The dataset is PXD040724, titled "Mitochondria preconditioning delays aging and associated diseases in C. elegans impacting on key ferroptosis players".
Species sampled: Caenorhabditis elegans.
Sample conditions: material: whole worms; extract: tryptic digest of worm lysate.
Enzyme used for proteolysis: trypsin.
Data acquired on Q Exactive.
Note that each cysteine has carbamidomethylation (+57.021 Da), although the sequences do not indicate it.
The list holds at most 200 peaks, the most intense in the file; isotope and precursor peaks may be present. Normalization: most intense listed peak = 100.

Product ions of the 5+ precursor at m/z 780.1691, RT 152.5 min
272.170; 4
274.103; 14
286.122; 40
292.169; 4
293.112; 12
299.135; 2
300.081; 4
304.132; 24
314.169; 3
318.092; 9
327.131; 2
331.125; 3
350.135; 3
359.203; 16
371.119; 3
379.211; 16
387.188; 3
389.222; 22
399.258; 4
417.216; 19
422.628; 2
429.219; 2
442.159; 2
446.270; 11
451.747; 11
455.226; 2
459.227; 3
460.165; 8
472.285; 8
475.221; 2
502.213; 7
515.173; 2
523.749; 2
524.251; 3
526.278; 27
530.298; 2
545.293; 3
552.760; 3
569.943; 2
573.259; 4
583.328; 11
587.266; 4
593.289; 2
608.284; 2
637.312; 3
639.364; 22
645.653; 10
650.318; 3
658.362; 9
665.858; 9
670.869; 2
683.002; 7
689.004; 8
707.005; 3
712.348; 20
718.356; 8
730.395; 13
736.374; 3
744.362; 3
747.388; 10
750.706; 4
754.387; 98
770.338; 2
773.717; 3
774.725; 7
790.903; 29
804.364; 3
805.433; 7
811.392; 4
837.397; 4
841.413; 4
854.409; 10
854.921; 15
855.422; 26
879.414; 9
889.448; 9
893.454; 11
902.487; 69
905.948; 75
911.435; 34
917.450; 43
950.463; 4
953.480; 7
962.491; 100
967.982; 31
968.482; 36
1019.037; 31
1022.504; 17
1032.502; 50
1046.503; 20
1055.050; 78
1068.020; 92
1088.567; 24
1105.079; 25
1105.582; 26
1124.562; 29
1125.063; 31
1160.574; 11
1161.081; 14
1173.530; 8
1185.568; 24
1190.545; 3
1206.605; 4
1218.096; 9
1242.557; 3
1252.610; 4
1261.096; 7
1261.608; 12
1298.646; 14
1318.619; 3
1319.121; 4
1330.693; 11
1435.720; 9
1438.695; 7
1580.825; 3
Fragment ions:
ion	m/z
int. EGS	274.103
y5^2	292.169
int. YE	293.112
int. DSD-18	300.081
int. LAE	314.169
int. DSD	318.092
int. GSAD	331.125
int. YEG	350.135
b3	379.211
int. SDAL	387.188
y4	446.270
b7^2	459.227
b8^2	523.749
b4	526.278
y14^3	569.943
y5	583.328
b10-17^2	587.266
y9^2	593.289
b5	639.364
y16^3	645.653
y18^3	712.348
y11^2	718.356
y6	730.395
b6-18	736.374
b6	754.387
y20^3	773.717
y14^2	854.409
y23^3	879.414
y7	893.454
y15^2	911.435
b7	917.450
y16^2	967.982
y16^2+i	968.482
y8	1022.504
y17^2	1032.502
b8	1046.503
y18^2	1068.020
y19^2	1124.562
y19^2+i	1125.063
y31^3	1173.530
y9	1185.568
b10	1190.545
y22-17^2	1252.610
y22^2	1261.096
y22^2+i	1261.608
y10	1298.646
y23^2	1318.619
y23^2+i	1319.121
y11	1435.720
Hits:
1. HQIFLDYEGSADSDALAELNSNAHLYEYFHSLAR (99%)
Modifications: none
Theoretical neutral mass: 3895.8078 Da
Mass error: +0.3 ppm
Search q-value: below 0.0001
Protein match: 26S proteasome non-ATPase regulatory subunit 2 (rpn-1, Q9GZH5)
Residues: 288-321
Protein's organism: Caenorhabditis elegans
Order not fixed by the main ion series: H1-I3, G9-S10, S13-D14, S21-A23, S31-R34